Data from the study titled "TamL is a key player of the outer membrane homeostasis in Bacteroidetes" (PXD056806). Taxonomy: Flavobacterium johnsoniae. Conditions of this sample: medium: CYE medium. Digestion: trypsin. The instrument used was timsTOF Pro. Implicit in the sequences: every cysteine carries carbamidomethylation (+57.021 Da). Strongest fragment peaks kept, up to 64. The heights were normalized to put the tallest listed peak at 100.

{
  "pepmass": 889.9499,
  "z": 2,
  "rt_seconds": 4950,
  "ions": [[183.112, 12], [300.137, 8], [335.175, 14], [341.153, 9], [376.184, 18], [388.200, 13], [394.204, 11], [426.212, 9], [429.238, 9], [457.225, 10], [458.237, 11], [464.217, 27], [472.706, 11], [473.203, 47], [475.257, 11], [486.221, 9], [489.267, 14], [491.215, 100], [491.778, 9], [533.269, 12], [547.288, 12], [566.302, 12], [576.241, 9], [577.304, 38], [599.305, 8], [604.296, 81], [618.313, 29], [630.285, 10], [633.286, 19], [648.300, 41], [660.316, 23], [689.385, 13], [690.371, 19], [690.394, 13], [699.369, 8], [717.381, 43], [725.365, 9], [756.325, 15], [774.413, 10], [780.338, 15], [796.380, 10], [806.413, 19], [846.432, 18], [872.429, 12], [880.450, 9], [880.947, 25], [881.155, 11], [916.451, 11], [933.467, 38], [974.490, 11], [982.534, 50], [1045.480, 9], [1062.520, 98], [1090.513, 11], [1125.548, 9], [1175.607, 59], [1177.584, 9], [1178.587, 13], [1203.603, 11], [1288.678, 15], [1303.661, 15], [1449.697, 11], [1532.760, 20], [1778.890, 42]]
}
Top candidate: EVFDLIEQDIIEGMK [confident]
Formula: C79H127N17O27S | Theoretical neutral mass: 1777.8808 Da | Matched intensity: 60% | Cleavages seen: 10 of 14 | Protein's organism: Flavobacterium johnsoniae
Interpreted peaks: 335.18: y3+ | 464.22: y4+ | 577.30: y5+ | 690.39: y6+ | 933.47: y8+ | 1062.52: y9+ | 1175.61: y10+ | 1288.68: y11+ | 376.18: b3+ | 491.22: b4+ | 604.30: b5+ | 717.38: b6+ | 846.43: b7+ | 974.49: b8+ | 394.20: y7-H2O++ | 916.45: y8-NH3+ | 458.24: y8-H2O++ | 1045.48: y9-NH3+ | 1532.76: y13-H2O+ | 473.20: b4-H2O+ | 699.37: b6-H2O+ | 689.39: a6+ | 880.95: parent-H2O++ | 1778.89: parent+ | 475.26: int VFDL | 486.22: int IEQD